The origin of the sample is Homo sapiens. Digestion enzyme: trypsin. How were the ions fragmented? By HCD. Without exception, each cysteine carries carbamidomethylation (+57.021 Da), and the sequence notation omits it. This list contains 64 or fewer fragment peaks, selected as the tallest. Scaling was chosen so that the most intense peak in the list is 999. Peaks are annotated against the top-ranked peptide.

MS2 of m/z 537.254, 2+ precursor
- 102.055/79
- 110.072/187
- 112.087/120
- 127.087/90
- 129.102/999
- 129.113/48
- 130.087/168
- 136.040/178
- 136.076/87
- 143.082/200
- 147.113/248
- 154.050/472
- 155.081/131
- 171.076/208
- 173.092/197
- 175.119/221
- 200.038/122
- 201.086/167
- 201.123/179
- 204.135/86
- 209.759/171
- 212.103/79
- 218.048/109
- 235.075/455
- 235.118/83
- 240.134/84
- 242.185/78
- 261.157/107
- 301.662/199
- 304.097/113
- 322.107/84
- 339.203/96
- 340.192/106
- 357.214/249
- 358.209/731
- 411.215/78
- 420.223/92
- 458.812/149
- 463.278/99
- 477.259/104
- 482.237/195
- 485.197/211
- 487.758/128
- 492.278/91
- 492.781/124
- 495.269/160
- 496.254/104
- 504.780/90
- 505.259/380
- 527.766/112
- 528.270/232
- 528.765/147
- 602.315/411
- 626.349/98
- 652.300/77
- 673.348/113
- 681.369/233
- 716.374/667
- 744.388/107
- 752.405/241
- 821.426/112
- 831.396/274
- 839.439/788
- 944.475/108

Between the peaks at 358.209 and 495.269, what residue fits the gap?
Spacing 137.060 -> histidine (H), residue mass 137.059.

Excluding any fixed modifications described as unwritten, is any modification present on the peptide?
Yes. To report: oxidation on M2.

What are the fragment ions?
147.113 [y1], 261.157 [y2], 358.209 [y3], 495.269 [y4], 681.369 [y6], 752.405 [y7], 839.439 [y8], 420.223 [y8²⁺], 235.075 [b2], 322.107 [b3], 129.102 [y1-H2O], 130.087 [y1-NH3], 477.259 [y4-H2O], 821.426 [y8-H2O], 411.215 [y8-H2O²⁺], 171.076 [b2-CH4SO], 304.097 [b3-H2O], 505.259 [precursor-CH4SO²⁺], 110.072 [immonium H]

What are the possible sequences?
SM(+15.99)SASVHPNK
Certainty: 99%